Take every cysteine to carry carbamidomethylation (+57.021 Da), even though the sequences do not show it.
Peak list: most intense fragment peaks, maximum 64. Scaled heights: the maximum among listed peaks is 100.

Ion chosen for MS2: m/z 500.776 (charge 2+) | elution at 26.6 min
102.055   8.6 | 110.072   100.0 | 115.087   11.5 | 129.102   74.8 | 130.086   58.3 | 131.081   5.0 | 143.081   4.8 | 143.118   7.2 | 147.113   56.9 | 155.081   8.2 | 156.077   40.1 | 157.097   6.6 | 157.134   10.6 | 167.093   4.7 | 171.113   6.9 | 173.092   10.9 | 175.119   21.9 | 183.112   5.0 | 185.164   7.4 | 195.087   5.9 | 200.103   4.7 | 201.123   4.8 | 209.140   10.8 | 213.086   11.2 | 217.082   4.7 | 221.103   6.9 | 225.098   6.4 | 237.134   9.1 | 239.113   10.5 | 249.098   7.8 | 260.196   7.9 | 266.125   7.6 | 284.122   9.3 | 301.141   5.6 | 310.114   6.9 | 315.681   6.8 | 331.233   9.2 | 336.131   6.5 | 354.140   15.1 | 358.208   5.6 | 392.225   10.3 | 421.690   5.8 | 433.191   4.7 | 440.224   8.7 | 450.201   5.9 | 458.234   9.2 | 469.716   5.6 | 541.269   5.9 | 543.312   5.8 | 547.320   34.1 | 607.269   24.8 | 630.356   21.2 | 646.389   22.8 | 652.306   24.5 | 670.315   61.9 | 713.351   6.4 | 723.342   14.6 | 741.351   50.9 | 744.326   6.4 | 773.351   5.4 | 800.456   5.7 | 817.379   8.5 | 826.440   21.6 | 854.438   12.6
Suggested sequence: EATRPDALK
Confidence in the match: very high, 99%
Modifications: none | Formula: C42H73N13O15 | Calculated monoisotopic mass: 999.5349 Da | Share of listed intensity explained: 46% | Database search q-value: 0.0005 | Cleavage: one end was not made by the enzyme | Order taken from the database: E1-A2, T3-R4, P5-D6
Peak annotations: y1 147.113; y2 260.196; y3 331.233; y5 543.312; y7 800.456; b4 458.234; b6 670.315; b7 741.351; b8 854.438; y1-18 129.102; y1-17 130.086; y7-17^2+ 392.225; b3-18 284.122; b4-18 440.224; b6-18 652.306; b7-18 723.342; a1 102.055; a2 173.092; a8 826.440

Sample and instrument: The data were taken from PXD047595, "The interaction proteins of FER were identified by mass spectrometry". Taxon: Arabidopsis thaliana. The protease here was trypsin. Instrument: Q Exactive Plus (fragmentation by HCD).